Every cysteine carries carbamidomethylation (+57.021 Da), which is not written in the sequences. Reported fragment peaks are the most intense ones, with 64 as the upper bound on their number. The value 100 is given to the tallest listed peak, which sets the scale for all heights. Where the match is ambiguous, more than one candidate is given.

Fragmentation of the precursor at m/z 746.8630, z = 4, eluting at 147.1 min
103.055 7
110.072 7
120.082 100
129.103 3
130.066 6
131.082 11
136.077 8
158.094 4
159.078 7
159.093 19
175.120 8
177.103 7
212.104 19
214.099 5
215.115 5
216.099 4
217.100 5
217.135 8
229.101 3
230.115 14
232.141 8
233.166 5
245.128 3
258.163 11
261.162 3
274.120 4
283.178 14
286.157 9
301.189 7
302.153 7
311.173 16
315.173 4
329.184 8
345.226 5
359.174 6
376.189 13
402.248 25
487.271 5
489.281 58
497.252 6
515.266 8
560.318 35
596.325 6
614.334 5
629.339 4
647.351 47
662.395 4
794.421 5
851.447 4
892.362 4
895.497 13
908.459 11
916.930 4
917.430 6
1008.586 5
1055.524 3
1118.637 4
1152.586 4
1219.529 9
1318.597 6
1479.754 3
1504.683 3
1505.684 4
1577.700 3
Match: AGTVWVNTYNDFHPMVPFGGFSASGIGR
Conf.: confident
Mods: none; Molecular formula: C137H194N36O38S; Monoisotopic mass: 2983.4075 Da; Precursor error: +5.1 ppm; Bonds covered: 17 of 27; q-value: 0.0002; Organism: Candida albicans; Stretches of unproven order: A1-T3, N7-H13, P14-V16
Annotated peaks: 110.072 immonium H, 120.082 immonium F, 131.082 internal-GT-CO, 136.077 immonium Y, 158.094 y1-NH3, 159.078 internal-GT, 159.093 immonium W, 175.120 y1, 212.104 b3-H2O, 215.115 y2-NH3, 216.099 internal-NT, 217.135 internal-PF-CO, 229.101 internal-PM, 230.115 b3, 232.141 y2, 245.128 internal-PF, 258.163 internal-VW-CO, 286.157 internal-VW, 301.189 a4, 302.153 internal-PFG, 311.173 b4-H2O, 315.173 y7-H2O 2+, 329.184 b4, 345.226 y3, 359.174 internal-PFGG, 402.248 y4, 487.271 a5, 489.281 y5, 497.252 b5-H2O, 515.266 b5, 560.318 y6, 596.325 b6-H2O, 614.334 b6, 629.339 y7-H2O, 647.351 y7, 794.421 y8, 851.447 y9, 908.459 y10, 916.930 b16 2+, 917.430 b16 2+ 13C, 1055.524 y11, 1152.586 y12, 1479.754 y15, 1505.684 b13

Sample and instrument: The sample derives from Candida albicans. Sample conditions: material: isolated mitochondria; extract: FASP trypsin digest. Proteins were subjected to digestion with trypsin. Setup: LTQ Orbitrap Elite, HCD.